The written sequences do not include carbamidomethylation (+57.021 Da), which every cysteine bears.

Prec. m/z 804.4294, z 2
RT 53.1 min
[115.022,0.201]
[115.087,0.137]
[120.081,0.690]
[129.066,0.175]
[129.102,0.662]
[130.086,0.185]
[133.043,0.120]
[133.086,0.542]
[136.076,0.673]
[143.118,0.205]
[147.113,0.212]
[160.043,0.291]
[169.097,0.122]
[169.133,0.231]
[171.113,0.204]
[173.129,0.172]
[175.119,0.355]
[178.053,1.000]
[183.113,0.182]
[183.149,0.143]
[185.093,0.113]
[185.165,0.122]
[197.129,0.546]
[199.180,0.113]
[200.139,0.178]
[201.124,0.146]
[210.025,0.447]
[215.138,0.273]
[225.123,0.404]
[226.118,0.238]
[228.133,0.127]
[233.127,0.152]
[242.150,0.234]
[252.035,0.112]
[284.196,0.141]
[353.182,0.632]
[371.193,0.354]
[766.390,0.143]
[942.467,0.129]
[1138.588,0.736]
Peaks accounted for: 175.119 y1 | 942.467 y8 | 1138.588 y10 | 371.193 b3 | 225.123 b2-H2O | 353.182 b3-H2O | 215.138 a2 | 136.076 imm. Y
ID: ELQVPVYLYGEAAR
ID confidence: 0.90
Theoretical neutral mass: 1606.8355 Da; Precursor mass error: +5.4 ppm; Matched intensity: 30%; Bond coverage: 4 of 13; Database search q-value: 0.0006

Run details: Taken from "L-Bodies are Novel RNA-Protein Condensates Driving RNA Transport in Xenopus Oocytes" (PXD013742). Taxon: Xenopus laevis. Sample details: material: oocyte lysate, cross-linked, size-exclusion void-volume fractions; time: stage II oocyte. Digestion protease: trypsin. Data were collected on Q Exactive.